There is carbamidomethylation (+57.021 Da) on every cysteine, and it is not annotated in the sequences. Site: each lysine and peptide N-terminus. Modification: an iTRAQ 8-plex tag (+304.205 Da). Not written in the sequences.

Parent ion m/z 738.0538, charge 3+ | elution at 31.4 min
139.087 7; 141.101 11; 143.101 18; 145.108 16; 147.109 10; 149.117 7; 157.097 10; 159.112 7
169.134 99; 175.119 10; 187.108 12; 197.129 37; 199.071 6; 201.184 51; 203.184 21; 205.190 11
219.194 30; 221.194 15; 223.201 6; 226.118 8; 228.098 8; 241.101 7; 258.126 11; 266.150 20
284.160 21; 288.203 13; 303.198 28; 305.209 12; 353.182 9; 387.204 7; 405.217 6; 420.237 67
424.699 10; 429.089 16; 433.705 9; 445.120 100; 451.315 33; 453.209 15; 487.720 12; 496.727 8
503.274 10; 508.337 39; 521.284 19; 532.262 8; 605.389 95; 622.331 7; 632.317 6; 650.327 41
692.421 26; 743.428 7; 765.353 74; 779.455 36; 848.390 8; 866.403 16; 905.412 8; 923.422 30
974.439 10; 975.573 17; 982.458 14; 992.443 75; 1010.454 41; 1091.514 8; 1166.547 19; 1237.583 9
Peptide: DTEDTGSVGAPVSSPGK
Estimated probability: 99%
Elemental formula: C79[13C]14H154N24[15N]2O35 | Cleavages seen: 14 of 16 | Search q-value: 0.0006 | Protein: Solute carrier family 52, riboflavin transporter, member 3 (Slc52a3, Q4FZU9) | Residues: 263-279
Fragment matches: {"157.10": "internal VG", "159.11": "internal SV-CO", "169.13": "internal PV-CO", "187.11": "internal SV", "197.13": "internal PV", "226.12": "internal GAP", "266.15": "internal PVS-H2O", "284.16": "internal PVS", "303.20": "y3^2", "305.21": "tag ion", "420.24": "b1", "451.32": "y1", "503.27": "b2-H2O", "508.34": "y2", "521.28": "b2", "605.39": "y3", "622.33": "a3", "632.32": "b3-H2O", "650.33": "b3", "692.42": "y4", "765.35": "b4", "779.46": "y5", "848.39": "b5-H2O", "866.40": "b5", "905.41": "b6-H2O", "923.42": "b6", "975.57": "y7", "982.46": "a7", "992.44": "b7-H2O", "1010.45": "b7", "1091.51": "b8-H2O", "1166.55": "b9", "1237.58": "b10"}

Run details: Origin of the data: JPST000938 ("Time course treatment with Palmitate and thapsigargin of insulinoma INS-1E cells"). The sample comes from Rattus rattus. The sample: material: INS-1E insulinoma cells; strain: INS-1E. The enzyme used for digestion was trypsin. MS instrument: LTQ Orbitrap Velos | fragmentation: HCD.